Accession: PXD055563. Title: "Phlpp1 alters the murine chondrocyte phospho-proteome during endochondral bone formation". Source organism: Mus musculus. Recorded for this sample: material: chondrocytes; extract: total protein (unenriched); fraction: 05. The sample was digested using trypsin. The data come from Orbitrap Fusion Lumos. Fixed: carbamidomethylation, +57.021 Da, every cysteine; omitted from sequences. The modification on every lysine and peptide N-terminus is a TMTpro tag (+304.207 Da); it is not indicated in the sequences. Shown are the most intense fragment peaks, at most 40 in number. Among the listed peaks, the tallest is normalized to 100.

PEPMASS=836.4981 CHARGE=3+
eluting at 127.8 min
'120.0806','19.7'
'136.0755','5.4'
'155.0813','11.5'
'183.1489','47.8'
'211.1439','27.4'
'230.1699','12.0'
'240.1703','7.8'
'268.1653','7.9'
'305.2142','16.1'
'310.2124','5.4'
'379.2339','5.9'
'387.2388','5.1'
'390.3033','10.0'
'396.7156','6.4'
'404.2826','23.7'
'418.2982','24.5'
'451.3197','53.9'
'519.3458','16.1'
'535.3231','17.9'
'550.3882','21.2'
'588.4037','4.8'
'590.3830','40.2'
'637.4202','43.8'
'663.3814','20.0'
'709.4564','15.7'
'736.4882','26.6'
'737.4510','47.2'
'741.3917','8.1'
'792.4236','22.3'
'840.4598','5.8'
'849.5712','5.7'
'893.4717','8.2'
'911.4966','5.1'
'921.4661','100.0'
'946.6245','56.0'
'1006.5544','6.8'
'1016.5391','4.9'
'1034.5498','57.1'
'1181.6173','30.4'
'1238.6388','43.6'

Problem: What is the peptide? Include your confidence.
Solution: VMQEEIFGPILPIVSVK (confidence 99%)

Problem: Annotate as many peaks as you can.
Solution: 120.0806: imm F; 155.0813: int(GP); 183.1489: int(PI-CO); 211.1439: int(PI); 268.1653: int(GPI); 305.2142: tag ion; 310.2124: int(PIV); 404.2826: b1; 451.3197: y1; 535.3231: b2; 550.3882: y2; 637.4202: y3; 663.3814: b3; 736.4882: y4; 792.4236: b4; 849.5712: y5; 893.4717: a5; 921.4661: b5; 946.6245: y6; 1006.5544: a6; 1016.5391: b6-H2O; 1034.5498: b6; 1181.6173: b7; 1238.6388: b8